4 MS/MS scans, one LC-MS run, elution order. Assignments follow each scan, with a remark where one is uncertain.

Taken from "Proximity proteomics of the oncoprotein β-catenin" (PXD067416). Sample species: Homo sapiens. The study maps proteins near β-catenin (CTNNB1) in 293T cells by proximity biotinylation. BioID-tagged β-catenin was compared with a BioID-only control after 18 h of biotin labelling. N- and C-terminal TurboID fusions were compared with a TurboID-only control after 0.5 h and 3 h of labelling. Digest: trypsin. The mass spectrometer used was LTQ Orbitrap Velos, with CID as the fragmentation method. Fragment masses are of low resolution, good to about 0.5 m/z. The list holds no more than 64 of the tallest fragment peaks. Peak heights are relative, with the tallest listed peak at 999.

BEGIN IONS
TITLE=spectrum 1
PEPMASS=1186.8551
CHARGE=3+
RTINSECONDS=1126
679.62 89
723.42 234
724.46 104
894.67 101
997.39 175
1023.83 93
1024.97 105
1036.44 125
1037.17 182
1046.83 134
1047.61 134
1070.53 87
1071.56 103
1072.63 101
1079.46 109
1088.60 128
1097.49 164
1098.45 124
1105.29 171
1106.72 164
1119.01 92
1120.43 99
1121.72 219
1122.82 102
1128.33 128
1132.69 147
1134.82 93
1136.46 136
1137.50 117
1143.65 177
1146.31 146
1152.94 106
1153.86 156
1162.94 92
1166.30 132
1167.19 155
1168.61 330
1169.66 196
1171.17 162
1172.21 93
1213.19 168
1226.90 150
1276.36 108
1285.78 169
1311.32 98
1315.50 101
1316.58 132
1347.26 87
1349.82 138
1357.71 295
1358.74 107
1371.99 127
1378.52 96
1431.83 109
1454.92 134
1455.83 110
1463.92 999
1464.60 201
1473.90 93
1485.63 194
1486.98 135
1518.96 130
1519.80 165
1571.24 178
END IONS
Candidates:
1) QGSGSSQPMEVQEGYGFGSGDDPYSSAEPHVSGVK as its M+1 isotope (0.85)
2) anything else (0.15)
Molecular formula: C150H221N41O58S
Protein's organism: Homo sapiens
Order not fixed by the main ion series: Q1-S5, S6-Q7, P8-M9, E10-V11, Q12-D22, P23-Y24, S25-E28, P29-K35
Peaks accounted for: [(723.42, "y7"), (724.46, "y7 isotope"), (1088.60, "b11"), (1097.49, "y11"), (1098.45, "y11 isotope"), (1349.82, "y26++"), (1357.71, "y13"), (1358.74, "y13 isotope"), (1463.92, "y28++"), (1571.24, "y30++")]

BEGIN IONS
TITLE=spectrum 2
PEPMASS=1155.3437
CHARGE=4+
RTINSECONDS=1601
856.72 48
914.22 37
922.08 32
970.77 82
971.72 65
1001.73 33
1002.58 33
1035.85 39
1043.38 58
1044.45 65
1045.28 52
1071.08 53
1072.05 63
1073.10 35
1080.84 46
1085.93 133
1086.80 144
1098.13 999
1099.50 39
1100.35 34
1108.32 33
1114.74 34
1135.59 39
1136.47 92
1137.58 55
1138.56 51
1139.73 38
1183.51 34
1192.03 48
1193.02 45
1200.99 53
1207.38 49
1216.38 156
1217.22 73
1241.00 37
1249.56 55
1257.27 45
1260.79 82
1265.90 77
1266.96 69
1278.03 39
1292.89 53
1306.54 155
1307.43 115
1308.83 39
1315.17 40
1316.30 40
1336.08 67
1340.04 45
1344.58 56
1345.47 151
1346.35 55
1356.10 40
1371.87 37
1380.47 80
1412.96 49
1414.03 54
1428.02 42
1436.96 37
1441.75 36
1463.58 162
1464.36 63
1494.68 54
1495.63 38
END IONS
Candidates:
1) TNIAFLQNVLNNQQFLAGTVDTQFIDENPELFQLRPAQNR as its M+1 isotope (0.10)
2) TNIAFLQNVLNN(+0.98)QQFLAGTVDTQFIDENPELFQLRPAQNR (0.10)
3) TNIAFLQNVLNNQQFLAGTVDTQFIDEN(+0.98)PELFQLRPAQNR (0.10)
4) TNIAFLQNVLNNQQFLAGTVDTQFIDENPELFQLRPAQN(+0.98)R (0.10)
5) anything else (0.60)
Peaks accounted for, taking the likeliest candidate: [(970.77, "y16++"), (1086.80, "y28-H2O+++ or a10"), (1114.74, "b10"), (1216.38, "y20++")]

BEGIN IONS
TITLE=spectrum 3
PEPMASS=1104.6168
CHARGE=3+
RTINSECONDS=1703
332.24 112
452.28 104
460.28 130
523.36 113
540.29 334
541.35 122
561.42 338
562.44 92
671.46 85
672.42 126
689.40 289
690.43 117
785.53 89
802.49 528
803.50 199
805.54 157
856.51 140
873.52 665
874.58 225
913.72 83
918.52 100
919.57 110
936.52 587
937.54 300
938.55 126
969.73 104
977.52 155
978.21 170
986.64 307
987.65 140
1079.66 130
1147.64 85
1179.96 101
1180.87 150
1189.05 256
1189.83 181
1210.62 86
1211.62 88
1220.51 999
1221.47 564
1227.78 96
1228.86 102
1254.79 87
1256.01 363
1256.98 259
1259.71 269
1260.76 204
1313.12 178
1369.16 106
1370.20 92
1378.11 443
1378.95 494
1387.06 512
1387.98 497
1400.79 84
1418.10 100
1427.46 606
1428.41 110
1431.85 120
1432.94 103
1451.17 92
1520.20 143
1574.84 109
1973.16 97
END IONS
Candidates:
1) QGLLGAPPAMPLLN(+0.98)GPALSTALLQLALQTQGQK (0.70)
2) QGLLGAPPAMPLLNGPALSTALLQ(+0.98)LALQTQGQK (0.10)
3) anything else (0.20)
The site of the modification is ambiguous.
Peaks accounted for, taking the likeliest candidate: [(332.24, "y3"), (452.28, "b5-NH3"), (460.28, "y4"), (523.36, "b6-NH3"), (540.29, "b6"), (541.35, "b6 isotope"), (561.42, "y5"), (562.44, "y5 isotope"), (672.42, "y6-NH3"), (689.40, "y6"), (690.43, "y6 isotope"), (785.53, "y7-NH3"), (802.49, "y7"), (803.50, "y7 isotope"), (805.54, "b9"), (856.51, "y8-NH3"), (873.52, "y8"), (874.58, "y8 isotope"), (918.52, "b10-H2O"), (919.57, "b10-NH3"), (936.52, "b10"), (937.54, "b10 isotope"), (969.73, "y19++"), (977.52, "b21-H2O++"), (986.64, "y9"), (987.65, "y9 isotope"), (1179.96, "y23-H2O++"), (1189.05, "y23++"), (1220.51, "b25++"), (1227.78, "y11"), (1256.01, "b26++"), (1259.71, "b13"), (1260.76, "b13 isotope"), (1387.06, "y27++"), (1418.10, "b29-H2O++"), (1431.85, "b15"), (1432.94, "b15 isotope"), (1451.17, "y29++")]

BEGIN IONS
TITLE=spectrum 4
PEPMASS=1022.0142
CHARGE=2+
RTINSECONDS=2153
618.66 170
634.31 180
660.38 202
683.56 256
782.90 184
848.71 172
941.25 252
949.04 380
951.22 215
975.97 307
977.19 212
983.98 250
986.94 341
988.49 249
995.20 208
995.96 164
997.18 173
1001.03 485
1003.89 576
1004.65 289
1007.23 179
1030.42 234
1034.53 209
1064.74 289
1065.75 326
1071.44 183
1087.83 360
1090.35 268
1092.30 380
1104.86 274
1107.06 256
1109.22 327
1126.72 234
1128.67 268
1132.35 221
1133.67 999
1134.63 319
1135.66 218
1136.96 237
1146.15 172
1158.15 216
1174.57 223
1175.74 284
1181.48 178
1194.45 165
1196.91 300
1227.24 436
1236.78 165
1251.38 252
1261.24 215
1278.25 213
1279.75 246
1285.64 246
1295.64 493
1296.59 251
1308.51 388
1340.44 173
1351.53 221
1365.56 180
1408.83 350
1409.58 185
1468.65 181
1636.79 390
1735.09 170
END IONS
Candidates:
1) HAVVNLIN(+0.98)YQDDAELATR (0.40)
2) HAVVN(+0.98)LINYQDDAELATR (0.15)
3) HAVVNLINYQDDAELATR as its M+1 isotope (0.10)
4) anything else (0.35)
Peaks accounted for, taking the likeliest candidate: [(634.31, "b6"), (660.38, "y6"), (1181.48, "y10"), (1365.56, "b12-H2O"), (1636.79, "y14")]